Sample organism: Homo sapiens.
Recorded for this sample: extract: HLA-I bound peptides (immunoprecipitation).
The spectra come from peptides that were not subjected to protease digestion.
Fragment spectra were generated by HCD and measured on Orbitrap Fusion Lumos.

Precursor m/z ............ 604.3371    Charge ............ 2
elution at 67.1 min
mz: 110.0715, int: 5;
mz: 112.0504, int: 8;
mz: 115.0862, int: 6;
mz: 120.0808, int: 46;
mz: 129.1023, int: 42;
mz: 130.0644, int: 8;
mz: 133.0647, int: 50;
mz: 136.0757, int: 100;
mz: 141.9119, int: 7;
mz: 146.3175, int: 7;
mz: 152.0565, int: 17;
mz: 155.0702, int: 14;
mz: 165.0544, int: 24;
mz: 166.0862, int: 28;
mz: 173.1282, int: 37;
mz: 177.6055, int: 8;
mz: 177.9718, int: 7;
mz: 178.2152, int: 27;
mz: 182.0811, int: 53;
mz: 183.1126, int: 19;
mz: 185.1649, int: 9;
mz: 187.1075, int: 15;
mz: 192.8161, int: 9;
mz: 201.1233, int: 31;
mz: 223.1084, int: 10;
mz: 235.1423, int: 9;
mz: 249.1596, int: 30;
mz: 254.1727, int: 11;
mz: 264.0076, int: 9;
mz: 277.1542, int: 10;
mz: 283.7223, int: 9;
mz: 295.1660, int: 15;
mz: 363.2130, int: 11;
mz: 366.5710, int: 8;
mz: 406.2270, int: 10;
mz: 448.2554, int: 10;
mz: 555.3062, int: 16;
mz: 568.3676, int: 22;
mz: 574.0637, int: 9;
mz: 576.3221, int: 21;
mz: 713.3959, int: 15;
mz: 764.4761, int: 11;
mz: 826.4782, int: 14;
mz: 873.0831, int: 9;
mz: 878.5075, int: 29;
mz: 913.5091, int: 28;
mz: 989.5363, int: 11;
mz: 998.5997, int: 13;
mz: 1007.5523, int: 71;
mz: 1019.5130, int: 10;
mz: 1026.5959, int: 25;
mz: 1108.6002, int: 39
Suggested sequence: VTENLRLSLY
Match confidence: 99%
Elemental formula: C54H90N14O17
Calculated mass: 1206.6608 Da
Explained intensity: 49%
Cleavages seen: 7 of 9
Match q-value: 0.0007
Source protein: Intraflagellar transport protein 140 homolog (IFT140, Q96RY7)
Species: Homo sapiens
Stretches of unproven order: N4-R6
Marked peaks: 136.0757: imm(Y) | 173.1282: a2+ | 182.0811: y1+ | 183.1126: b2-H2O+ | 201.1233: b2+ | 277.1542: y2-H2O+ | 295.1660: y2+ | 448.2554: b8-H2O++ | 713.3959: b6+ | 826.4782: b7+ | 878.5075: y7+ | 913.5091: b8+ | 989.5363: y8-H2O+ | 998.5997: a9+ | 1007.5523: y8+ | 1026.5959: b9+ | 1108.6002: y9+